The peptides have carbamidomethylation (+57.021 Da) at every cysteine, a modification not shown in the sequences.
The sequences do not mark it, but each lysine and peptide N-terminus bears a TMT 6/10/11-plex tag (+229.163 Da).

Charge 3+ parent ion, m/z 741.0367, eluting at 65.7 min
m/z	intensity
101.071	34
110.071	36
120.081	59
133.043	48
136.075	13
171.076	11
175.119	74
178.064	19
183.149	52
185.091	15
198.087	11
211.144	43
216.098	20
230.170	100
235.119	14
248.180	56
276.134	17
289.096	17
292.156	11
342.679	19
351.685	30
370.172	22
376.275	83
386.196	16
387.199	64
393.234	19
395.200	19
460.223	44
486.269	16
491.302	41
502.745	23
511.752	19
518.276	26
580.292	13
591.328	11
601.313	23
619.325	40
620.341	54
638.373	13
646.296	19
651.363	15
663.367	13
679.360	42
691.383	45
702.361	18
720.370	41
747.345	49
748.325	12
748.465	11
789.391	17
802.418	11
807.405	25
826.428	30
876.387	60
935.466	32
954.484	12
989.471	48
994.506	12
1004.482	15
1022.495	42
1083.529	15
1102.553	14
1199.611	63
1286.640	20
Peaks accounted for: 175.12 = y1, 387.20 = y3, 486.27 = y4, 646.30 = y5, 747.35 = y6, 876.39 = y7, 989.47 = y8, 1102.55 = y9, 1199.61 = y10, 1286.64 = y11, 518.28 = b4, 619.33 = b5, 720.37 = b6, 807.41 = b7, 935.47 = b8, 1022.50 = b9, 370.17 = y3-NH3, 601.31 = b5-H2O, 702.36 = b6-H2O, 789.39 = b7-H2O, 1004.48 = b9-H2O, 591.33 = a5, 994.51 = a9, 101.07 = Q immonium, 133.04 = C(cam) immonium, 230.17 = cleaved tag
Call: SGGSTTSQSPLLETCVPDR 99%
Modified residues: only the fixed ones; Elemental formula: C88[13C]4H154N25[15N]O35S; Theoretical neutral mass: 2220.0895 Da; Precursor mass error: -0.6 ppm; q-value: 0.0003; Protein match: Prothrombin (F2, P00735); Protein positions: 200-218; Protein's organism: Bos taurus

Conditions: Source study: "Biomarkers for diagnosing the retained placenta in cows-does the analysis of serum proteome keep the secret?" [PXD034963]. Sample organism: Bos taurus. The study asked whether the serum proteome of dairy cows reveals biomarkers of retained placenta. Serum collected 12-24 h after calving from 9 cows with retained placenta and 6 with physiologic puerperium was compared by TMT-labelled LC-MS/MS, with each run holding five samples plus a pooled internal standard. Protein cleavage by trypsin. Acquisition instrument: Q Exactive.